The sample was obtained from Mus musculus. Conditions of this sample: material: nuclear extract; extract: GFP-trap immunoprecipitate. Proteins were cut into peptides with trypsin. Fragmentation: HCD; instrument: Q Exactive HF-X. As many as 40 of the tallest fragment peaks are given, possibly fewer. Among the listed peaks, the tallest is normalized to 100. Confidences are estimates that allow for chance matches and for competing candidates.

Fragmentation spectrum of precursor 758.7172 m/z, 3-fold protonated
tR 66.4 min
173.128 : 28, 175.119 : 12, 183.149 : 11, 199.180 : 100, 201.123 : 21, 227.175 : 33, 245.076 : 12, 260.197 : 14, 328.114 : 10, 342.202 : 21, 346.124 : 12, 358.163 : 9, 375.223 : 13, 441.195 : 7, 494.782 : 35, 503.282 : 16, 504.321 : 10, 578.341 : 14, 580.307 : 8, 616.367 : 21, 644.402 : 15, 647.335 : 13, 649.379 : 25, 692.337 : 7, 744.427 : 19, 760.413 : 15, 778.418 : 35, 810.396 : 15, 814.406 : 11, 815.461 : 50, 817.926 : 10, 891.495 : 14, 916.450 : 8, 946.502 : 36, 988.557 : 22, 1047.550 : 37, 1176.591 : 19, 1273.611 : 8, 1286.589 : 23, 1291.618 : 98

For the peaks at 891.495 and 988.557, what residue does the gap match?
The gap is 97.062, which matches proline (P), residue mass 97.053.

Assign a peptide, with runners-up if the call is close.
TVLEHYALEDDPLEAFKQR (99%)

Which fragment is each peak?
a(2) 173.128; y(1) 175.119; b(2) 201.123; int DDP 328.114; int LED 358.163; int DDPL 441.195; y(8)++ 494.782; y(4) 578.341; b(5) 580.307; y(5) 649.379; y(6)-H2O 760.413; y(6) 778.418; b(7) 814.406; y(7) 891.495; y(15)++ 916.450; y(8) 988.557; b(11) 1286.589
Probably mixed in: IIDETMAQLQDLK (2+, m/z 759.40): b(2) 227.175; y(2) 260.197; b(3) 342.202; y(3) 375.223; y(4) 503.282; y(5) 616.367; y(6) 744.427; y(7) 815.461; y(8) 946.502; y(9) 1047.550; y(10) 1176.591; y(11) 1291.618